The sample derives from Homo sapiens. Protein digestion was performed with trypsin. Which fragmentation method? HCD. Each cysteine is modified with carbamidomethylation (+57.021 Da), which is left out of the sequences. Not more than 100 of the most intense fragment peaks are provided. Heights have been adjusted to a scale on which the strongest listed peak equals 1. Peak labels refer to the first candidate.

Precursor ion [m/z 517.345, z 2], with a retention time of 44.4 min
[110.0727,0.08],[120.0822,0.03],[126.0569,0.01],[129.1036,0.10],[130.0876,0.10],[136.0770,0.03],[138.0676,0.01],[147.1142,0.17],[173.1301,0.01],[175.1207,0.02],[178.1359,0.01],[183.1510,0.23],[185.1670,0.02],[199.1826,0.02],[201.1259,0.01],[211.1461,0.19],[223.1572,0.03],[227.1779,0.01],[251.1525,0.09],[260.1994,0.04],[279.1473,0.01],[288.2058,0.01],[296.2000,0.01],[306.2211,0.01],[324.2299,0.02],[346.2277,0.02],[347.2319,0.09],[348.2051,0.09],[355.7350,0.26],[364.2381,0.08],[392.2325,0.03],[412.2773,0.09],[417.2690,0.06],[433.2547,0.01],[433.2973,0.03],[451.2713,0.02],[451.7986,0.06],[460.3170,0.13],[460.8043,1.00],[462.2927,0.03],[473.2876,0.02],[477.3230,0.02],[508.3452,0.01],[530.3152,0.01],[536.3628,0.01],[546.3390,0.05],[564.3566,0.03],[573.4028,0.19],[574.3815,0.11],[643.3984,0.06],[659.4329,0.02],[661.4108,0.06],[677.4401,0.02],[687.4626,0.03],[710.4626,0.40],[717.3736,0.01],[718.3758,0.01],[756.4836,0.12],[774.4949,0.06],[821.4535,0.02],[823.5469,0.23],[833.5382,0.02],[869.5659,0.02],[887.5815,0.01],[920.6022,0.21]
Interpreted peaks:
| m/z | ion |
|---|---|
| 147.1142 | y(1) +K |
| 260.1994 | y(2) +I |
| 347.2319 | y(3) +S |
| 460.3170 | y(4) +I |
| 573.4028 | y(5) +I |
| 710.4626 | y(6) +H |
| 355.7350 | y(6)^2+ |
| 823.5469 | y(7) +L |
| 412.2773 | y(7)^2+ |
| 920.6022 | y(8) +P |
| 460.8043 | y(8)^2+ |
| 211.1461 | b(2) +IP |
| 324.2299 | b(3) +L |
| 574.3815 | b(5) +HI |
| 687.4626 | b(6) +I |
| 774.4949 | b(7) +S |
| 887.5815 | b(8) +I |
| 129.1036 | y(1)-18 |
| 130.0876 | y(1)-17 |
| 451.7986 | y(8)-18^2+ |
| 306.2211 | b(3)-18 |
| 756.4836 | b(7)-18 |
| 869.5659 | b(8)-18 |
| 183.1510 | a(2) |
| 508.3452 | precursor-18^2+ |
| 173.1301 | internal IS-28 |
| 199.1826 | internal II-28 |
| 201.1259 | internal IS |
| 223.1572 | internal LH-28 |
| 227.1779 | internal II |
| 251.1525 | internal LH |
| 348.2051 | internal PLH |
| 364.2381 | internal LHI |
| 451.2713 | internal HIIS |
| 477.3230 | internal LHII |
| 661.4108 | internal PLHIIS |
| 110.0727 | immonium H |
Suggested sequence: IPLHIISIK - 99%
Mods: none
Formula: C50H88N12O11
Monoisotopic mass: 1032.6696 Da
Intensity explained: 88%
Backbone bonds with an ion: 8 of 8
Protein: Protein artemis (DCLRE1C, Q96SD1)
Location: 280-288
Taxon: Homo sapiens